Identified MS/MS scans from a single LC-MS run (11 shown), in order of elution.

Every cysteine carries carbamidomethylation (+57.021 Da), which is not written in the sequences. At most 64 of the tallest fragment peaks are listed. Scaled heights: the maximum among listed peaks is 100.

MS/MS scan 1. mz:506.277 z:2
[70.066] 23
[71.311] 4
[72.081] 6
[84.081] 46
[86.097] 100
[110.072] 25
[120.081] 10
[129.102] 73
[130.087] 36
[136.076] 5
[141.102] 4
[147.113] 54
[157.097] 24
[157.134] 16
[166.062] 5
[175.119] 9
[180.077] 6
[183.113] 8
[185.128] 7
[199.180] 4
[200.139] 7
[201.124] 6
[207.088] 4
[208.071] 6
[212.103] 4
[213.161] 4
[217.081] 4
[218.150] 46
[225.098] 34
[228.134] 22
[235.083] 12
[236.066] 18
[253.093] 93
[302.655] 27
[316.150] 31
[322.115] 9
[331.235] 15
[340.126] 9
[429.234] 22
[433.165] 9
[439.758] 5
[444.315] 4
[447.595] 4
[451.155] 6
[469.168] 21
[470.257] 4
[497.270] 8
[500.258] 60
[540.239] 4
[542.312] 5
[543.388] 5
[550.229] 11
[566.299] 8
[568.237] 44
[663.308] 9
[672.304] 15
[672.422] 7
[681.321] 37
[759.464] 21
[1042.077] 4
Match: DHSEVIIAK
Chance of being right: 99%
Explained intensity: 74%
Labelled peaks: 147.11 [y1], 218.15 [y2], 331.24 [y3], 444.32 [y4], 543.39 [y5], 759.46 [y7], 253.09 [b2], 340.13 [b3], 469.17 [b4], 568.24 [b5], 681.32 [b6], 129.10 [y1-H2O], 130.09 [y1-NH3], 200.14 [y2-H2O], 201.12 [y2-NH3], 439.76 [y8-H2O 2+], 235.08 [b2-H2O], 322.12 [b3-H2O], 451.16 [b4-H2O], 550.23 [b5-H2O], 663.31 [b6-H2O], 225.10 [a2], 540.24 [a5], 497.27 [p-H2O 2+], 157.13 [internal IA-CO], 185.13 [internal IA], 213.16 [internal VI], 217.08 [internal SE], 316.15 [internal SEV], 429.23 [internal SEVI], 72.08 [immonium V], 84.08 [immonium K-NH3], 86.10 [immonium L/I], 110.07 [immonium H]

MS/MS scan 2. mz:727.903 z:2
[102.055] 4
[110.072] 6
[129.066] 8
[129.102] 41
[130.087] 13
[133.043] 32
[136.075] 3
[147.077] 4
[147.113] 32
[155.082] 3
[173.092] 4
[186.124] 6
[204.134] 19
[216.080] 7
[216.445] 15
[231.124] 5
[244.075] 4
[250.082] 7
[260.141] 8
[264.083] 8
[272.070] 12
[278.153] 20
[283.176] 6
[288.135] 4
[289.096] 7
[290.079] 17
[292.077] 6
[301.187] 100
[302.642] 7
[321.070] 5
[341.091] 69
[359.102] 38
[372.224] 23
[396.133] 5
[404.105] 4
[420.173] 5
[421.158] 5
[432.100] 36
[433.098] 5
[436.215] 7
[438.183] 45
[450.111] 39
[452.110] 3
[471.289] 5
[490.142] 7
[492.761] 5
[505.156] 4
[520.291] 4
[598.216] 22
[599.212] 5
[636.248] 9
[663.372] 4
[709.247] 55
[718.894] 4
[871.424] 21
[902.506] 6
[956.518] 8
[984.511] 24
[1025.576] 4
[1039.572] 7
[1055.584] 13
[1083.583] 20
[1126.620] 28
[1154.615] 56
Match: ELRENASAIVAPGK
Chance of being right: 99%
Explained intensity: 44%
Labelled peaks: 147.11 [y1], 204.13 [y2], 301.19 [y3], 372.22 [y4], 471.29 [y5], 663.37 [y13 2+], 871.42 [b8], 436.22 [b8 2+], 984.51 [b9], 492.76 [b9 2+], 1083.58 [b10], 1154.62 [b11], 129.10 [y1-H2O], 130.09 [y1-NH3], 186.12 [y2-H2O], 283.18 [y3-H2O], 102.06 [a1], 956.52 [a9], 1055.58 [a10], 1126.62 [a11], 718.89 [p-H2O 2+]

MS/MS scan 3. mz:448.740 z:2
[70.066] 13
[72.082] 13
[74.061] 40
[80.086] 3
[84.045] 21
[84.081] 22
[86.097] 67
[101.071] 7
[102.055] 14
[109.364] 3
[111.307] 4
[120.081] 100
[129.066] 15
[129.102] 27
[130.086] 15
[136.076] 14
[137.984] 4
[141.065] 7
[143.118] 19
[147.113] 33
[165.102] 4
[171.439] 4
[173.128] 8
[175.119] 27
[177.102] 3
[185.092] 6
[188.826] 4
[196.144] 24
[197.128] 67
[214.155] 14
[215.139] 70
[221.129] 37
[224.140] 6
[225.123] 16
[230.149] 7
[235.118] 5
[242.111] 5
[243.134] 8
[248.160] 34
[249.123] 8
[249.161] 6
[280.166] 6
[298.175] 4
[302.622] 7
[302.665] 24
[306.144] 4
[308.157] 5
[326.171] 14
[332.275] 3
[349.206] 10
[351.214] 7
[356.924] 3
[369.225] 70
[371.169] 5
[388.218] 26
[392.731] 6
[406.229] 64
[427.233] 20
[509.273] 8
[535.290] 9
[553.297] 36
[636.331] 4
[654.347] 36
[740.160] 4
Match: ELTFGTTK
Chance of being right: 99%
Explained intensity: 61%
Labelled peaks: 147.11 [y1], 248.16 [y2], 349.21 [y3], 406.23 [y4], 553.30 [y5], 654.35 [y6], 243.13 [b2], 129.10 [y1-H2O], 130.09 [y1-NH3], 230.15 [y2-H2O], 388.22 [y4-H2O], 535.29 [y5-H2O], 636.33 [y6-H2O], 225.12 [b2-H2O], 326.17 [b3-H2O], 102.06 [a1], 215.14 [a2], 221.13 [internal TF-CO], 249.12 [internal TF], 306.14 [internal TFG], 74.06 [immonium T], 84.05 [immonium E-H2O], 84.08 [immonium K-NH3], 86.10 [immonium L/I], 120.08 [immonium F]

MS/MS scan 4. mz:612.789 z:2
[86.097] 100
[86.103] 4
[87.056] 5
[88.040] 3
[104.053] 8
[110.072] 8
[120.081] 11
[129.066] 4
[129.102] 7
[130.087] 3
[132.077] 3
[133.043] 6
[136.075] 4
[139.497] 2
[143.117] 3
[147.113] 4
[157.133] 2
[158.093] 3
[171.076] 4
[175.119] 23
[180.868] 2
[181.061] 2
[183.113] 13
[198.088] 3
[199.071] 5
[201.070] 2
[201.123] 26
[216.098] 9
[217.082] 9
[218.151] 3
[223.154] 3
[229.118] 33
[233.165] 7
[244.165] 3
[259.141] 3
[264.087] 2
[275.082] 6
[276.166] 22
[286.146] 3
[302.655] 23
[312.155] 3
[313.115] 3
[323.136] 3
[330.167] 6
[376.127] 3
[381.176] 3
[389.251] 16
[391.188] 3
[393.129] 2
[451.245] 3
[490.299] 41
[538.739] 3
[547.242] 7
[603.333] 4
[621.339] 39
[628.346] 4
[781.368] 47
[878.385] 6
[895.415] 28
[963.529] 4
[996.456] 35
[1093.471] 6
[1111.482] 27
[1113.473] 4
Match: IDTNCMTLTR
Chance of being right: 99%
Explained intensity: 78%
Labelled peaks: 175.12 [y1], 276.17 [y2], 389.25 [y3], 490.30 [y4], 621.34 [y5], 781.37 [y6], 391.19 [y6 2+], 895.42 [y7], 996.46 [y8], 1111.48 [y9], 229.12 [b2], 330.17 [b3], 158.09 [y1-NH3], 259.14 [y2-NH3], 603.33 [y5-H2O], 878.39 [y7-NH3], 1093.47 [y9-H2O], 547.24 [y9-H2O 2+], 312.16 [b3-H2O], 201.12 [a2], 198.09 [internal TN-H2O], 199.07 [internal DT-H2O], 216.10 [internal TN], 217.08 [internal DT], 275.08 [internal NC], 376.13 [internal TNC], 86.10 [immonium L/I], 87.06 [immonium N], 88.04 [immonium D], 104.05 [immonium M], 133.04 [immonium C(cam)]

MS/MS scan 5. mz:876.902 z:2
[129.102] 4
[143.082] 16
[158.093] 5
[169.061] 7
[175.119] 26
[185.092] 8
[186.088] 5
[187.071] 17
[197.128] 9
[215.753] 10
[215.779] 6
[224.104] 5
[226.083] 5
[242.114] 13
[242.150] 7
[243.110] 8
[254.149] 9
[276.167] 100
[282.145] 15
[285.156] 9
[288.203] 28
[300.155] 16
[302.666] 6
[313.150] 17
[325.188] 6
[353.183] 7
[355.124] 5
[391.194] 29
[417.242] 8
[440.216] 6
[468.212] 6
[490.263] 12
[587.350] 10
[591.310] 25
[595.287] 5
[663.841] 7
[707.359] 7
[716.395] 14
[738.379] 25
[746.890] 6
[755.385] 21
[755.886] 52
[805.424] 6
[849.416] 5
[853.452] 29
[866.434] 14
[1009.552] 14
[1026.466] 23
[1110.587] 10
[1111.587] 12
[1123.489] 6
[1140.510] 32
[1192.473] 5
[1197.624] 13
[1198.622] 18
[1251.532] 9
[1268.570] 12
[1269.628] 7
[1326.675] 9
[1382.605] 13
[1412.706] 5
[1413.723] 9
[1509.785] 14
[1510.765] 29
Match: EGLANQNCQFTVDTR
Chance of being right: 99%
Explained intensity: 47%
Labelled peaks: 175.12 [y1], 276.17 [y2], 391.19 [y3], 490.26 [y4], 591.31 [y5], 738.38 [y6], 866.43 [y7], 1026.47 [y8], 1140.51 [y9], 1268.57 [y10], 1382.61 [y11], 187.07 [b2], 300.16 [b3], 158.09 [y1-NH3], 849.42 [y7-NH3], 1123.49 [y9-NH3], 1251.53 [y10-NH3], 169.06 [b2-H2O], 282.15 [b3-H2O], 353.18 [b4-H2O], 468.21 [b5-NH3], 595.29 [b6-H2O], 186.09 [internal AN], 243.11 [internal NQ]
Likely co-fragmented peptide: AAVPSGASTGVHEAVELR [z=2] - 143.08 [b2], 242.15 [b3], 288.20 [y2], 417.24 [y3], 587.35 [y5], 716.40 [y6], 853.45 [y7], 1110.59 [y10], 1197.62 [y11], 1412.71 [y14]

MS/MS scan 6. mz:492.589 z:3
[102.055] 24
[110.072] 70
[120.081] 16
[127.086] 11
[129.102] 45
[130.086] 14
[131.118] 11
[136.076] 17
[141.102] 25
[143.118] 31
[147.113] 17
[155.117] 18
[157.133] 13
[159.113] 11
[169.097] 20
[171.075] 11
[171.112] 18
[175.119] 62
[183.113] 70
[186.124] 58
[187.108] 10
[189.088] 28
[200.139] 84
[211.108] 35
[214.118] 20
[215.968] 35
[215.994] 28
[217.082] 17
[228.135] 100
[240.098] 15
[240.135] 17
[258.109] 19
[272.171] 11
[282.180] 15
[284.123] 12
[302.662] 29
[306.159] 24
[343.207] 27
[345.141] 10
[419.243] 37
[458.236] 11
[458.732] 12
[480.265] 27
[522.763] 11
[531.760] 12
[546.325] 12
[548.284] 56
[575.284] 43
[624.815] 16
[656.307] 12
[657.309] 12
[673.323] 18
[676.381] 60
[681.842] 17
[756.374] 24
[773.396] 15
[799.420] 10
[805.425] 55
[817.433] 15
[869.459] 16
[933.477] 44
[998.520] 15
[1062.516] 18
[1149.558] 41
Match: LNVSEQEKELMR
Chance of being right: 99%
Explained intensity: 58%
Labelled peaks: 175.12 [y1], 306.16 [y2], 419.24 [y3], 548.28 [y4], 676.38 [y5], 805.43 [y6], 933.48 [y7], 1062.52 [y8], 531.76 [y8 2+], 1149.56 [y9], 575.28 [y9 2+], 624.82 [y10 2+], 681.84 [y11 2+], 228.14 [b2], 458.24 [y7-H2O 2+], 458.73 [y7-NH3 2+], 522.76 [y8-H2O 2+], 673.32 [y11-NH3 2+], 211.11 [b2-NH3], 200.14 [a2], 159.11 [internal VS-CO], 169.10 [internal VS-H2O], 186.12 [internal NV-CO], 187.11 [internal VS], 189.09 [internal SE-CO], 214.12 [internal NV], 217.08 [internal SE], 240.10 [internal EQ-H2O], 258.11 [internal EQ], 345.14 [internal SEQ], 102.06 [immonium E]

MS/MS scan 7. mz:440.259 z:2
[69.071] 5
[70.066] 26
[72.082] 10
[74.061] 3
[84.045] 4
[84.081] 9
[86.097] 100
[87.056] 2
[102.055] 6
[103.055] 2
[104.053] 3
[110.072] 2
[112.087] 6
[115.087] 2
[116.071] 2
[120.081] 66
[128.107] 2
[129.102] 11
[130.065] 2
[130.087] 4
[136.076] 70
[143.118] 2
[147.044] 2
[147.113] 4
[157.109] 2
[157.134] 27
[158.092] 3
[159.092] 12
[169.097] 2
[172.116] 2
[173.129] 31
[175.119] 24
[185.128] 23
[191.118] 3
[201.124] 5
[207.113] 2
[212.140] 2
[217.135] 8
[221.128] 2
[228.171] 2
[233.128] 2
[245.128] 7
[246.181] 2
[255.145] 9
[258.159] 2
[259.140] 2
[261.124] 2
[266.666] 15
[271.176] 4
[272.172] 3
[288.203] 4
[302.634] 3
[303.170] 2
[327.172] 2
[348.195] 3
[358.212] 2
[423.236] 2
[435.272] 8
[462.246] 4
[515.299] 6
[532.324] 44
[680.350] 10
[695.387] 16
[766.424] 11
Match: IAYPFLR
Chance of being right: 99%
Explained intensity: 73%
Labelled peaks: 175.12 [y1], 288.20 [y2], 435.27 [y3], 532.32 [y4], 266.67 [y4 2+], 695.39 [y5], 766.42 [y6], 185.13 [b2], 348.20 [b3], 157.11 [y1-H2O], 158.09 [y1-NH3], 271.18 [y2-NH3], 515.30 [y4-NH3], 157.13 [a2], 217.14 [internal PF-CO], 233.13 [internal YP-CO], 245.13 [internal PF], 261.12 [internal YP], 358.21 [internal PFL], 70.07 [immonium P], 86.10 [immonium L/I], 112.09 [immonium R-NH3], 120.08 [immonium F], 136.08 [immonium Y]

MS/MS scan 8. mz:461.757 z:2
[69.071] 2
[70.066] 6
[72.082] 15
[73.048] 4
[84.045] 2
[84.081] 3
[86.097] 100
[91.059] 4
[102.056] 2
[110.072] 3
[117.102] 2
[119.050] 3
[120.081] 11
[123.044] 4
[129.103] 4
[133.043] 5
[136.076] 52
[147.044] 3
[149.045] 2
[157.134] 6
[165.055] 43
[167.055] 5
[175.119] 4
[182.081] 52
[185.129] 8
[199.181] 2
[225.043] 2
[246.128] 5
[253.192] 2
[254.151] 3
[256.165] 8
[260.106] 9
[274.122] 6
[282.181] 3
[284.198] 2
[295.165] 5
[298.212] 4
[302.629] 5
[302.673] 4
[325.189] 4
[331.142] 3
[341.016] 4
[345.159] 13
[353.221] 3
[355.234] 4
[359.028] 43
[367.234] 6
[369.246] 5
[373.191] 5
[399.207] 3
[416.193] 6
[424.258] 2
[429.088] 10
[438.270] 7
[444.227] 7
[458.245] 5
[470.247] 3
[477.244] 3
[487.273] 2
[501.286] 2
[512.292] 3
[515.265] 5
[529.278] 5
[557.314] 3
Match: VCIALALY
Chance of being right: 99%
Explained intensity: 55%
Labelled peaks: 182.08 [y1], 295.17 [y2], 260.11 [b2], 373.19 [b3], 444.23 [b4], 557.31 [b5], 157.13 [internal IA-CO], 185.13 [internal IA], 246.13 [internal CI-CO], 256.17 [internal ALA], 274.12 [internal CI], 298.21 [internal IAL], 345.16 [internal CIA], 458.25 [internal CIAL], 72.08 [immonium V], 86.10 [immonium L/I], 133.04 [immonium C(cam)], 136.08 [immonium Y]

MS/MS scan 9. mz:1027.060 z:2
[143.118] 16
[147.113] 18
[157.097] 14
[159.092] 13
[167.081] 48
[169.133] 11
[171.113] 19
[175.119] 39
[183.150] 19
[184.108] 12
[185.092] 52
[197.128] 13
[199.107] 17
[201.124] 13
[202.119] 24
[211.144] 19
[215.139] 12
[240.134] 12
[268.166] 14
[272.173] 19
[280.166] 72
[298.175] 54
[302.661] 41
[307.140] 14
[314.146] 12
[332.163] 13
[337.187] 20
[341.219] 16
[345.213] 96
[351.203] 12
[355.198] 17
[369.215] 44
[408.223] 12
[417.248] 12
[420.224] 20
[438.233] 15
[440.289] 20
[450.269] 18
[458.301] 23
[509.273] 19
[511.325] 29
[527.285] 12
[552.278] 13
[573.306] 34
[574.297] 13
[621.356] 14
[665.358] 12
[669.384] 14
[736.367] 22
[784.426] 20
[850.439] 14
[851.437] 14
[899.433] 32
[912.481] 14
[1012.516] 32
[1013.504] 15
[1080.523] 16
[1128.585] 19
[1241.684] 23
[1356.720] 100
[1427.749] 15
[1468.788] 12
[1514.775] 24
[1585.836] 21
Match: GLPSLASAPSFIQYYLPTK
Chance of being right: 90%
Explained intensity: 49%
Labelled peaks: 147.11 [y1], 345.21 [y3], 458.30 [y4], 621.36 [y5], 784.43 [y6], 912.48 [y7], 1356.72 [y11], 1427.75 [y12], 1514.78 [y13], 1585.84 [y14], 171.11 [b2], 268.17 [b3], 355.20 [b4], 440.29 [y4-H2O], 337.19 [b4-H2O], 450.27 [b5-H2O], 143.12 [a2], 280.17 [internal LPS-H2O], 298.18 [internal LPS], 332.16 [internal PSF], 369.22 [internal PSLA], 527.29 [internal PSLASA], 552.28 [internal FIQY], 573.31 [internal PSFIQ], 736.37 [internal PSFIQY]

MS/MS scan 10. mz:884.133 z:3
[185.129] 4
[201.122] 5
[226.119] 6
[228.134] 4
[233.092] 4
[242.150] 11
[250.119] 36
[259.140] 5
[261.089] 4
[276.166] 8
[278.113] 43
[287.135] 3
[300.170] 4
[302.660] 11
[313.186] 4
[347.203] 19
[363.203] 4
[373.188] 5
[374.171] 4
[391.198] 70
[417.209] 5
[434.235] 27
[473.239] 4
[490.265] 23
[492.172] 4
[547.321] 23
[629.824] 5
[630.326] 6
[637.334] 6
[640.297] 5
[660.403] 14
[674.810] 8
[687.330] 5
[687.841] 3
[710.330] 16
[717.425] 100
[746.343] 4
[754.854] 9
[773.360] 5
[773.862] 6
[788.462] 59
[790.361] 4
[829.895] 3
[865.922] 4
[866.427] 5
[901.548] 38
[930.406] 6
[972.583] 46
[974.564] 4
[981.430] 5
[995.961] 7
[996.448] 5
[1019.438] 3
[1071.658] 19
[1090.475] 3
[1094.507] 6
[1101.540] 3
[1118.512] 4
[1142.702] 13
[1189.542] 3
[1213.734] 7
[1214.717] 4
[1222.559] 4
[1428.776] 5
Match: NYIVFNDDIQGSAAAVALAGLISATR
Chance of being right: 99%
Explained intensity: 77%
Labelled peaks: 276.17 [y2], 347.20 [y3], 434.24 [y4], 547.32 [y5], 660.40 [y6], 717.43 [y7], 788.46 [y8], 901.55 [y9], 972.58 [y10], 1071.66 [y11], 1213.73 [y13], 278.11 [b2], 391.20 [b3], 490.27 [b4], 637.33 [b5], 981.43 [b8], 1094.51 [b9], 259.14 [y2-NH3], 417.21 [y4-NH3], 261.09 [b2-NH3], 373.19 [b3-H2O], 374.17 [b3-NH3], 473.24 [b4-NH3], 250.12 [a2], 363.20 [a3], 185.13 [internal AL], 201.12 [internal IS], 242.15 [internal IQ], 287.14 [internal GSAA], 313.19 [internal AAAV], 492.17 [internal FNDD]

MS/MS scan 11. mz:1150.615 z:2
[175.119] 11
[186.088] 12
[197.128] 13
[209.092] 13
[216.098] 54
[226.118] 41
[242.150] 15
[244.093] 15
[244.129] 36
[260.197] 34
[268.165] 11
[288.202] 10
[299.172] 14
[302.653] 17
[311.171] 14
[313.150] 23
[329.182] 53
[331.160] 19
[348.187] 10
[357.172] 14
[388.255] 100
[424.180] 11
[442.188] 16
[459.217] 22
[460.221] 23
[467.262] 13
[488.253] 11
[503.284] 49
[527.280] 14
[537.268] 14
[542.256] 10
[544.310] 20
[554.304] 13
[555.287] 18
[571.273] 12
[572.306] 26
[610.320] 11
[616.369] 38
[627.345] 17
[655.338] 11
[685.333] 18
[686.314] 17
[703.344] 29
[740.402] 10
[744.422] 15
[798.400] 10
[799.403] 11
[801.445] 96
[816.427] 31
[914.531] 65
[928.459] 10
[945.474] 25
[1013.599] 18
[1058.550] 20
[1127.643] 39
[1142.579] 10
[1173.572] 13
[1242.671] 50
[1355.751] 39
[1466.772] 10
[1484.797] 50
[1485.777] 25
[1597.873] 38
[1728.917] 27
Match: DKSQLMLEIDNVLGQLDGALK
Chance of being right: 99%
Explained intensity: 80%
Labelled peaks: 260.20 [y2], 388.26 [y4], 503.28 [y5], 616.37 [y6], 744.42 [y7], 801.45 [y8], 914.53 [y9], 1013.60 [y10], 1127.64 [y11], 1242.67 [y12], 1355.75 [y13], 1484.80 [y14], 1597.87 [y15], 1728.92 [y16], 244.13 [b2], 331.16 [b3], 459.22 [b4], 572.31 [b5], 703.34 [b6], 816.43 [b7], 945.47 [b8], 1058.55 [b9], 1173.57 [b10], 1466.77 [y14-H2O], 226.12 [b2-H2O], 313.15 [b3-H2O], 442.19 [b4-NH3], 685.33 [b6-H2O], 686.31 [b6-NH3], 799.40 [b7-NH3], 544.31 [a5], 186.09 [internal GQ], 216.10 [internal SQ], 242.15 [internal QL], 244.09 [internal DGA], 299.17 [internal LGQ], 311.17 [internal SQL-H2O], 329.18 [internal SQL], 460.22 [internal SQLM]

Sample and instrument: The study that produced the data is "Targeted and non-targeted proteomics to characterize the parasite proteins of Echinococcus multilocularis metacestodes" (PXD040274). The sample under study is from Echinococcus multilocularis. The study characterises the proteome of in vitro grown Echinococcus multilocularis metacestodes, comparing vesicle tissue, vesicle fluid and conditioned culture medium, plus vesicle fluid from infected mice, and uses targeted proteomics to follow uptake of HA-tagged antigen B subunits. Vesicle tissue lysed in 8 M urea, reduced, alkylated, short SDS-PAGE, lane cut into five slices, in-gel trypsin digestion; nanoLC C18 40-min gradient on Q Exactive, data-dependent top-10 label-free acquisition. Recorded for this sample: material: metacestode vesicle tissue; method: nanoLC C18, Q Exactive, data-dependent label-free. Proteolytic enzyme: trypsin. Which fragmentation method? HCD.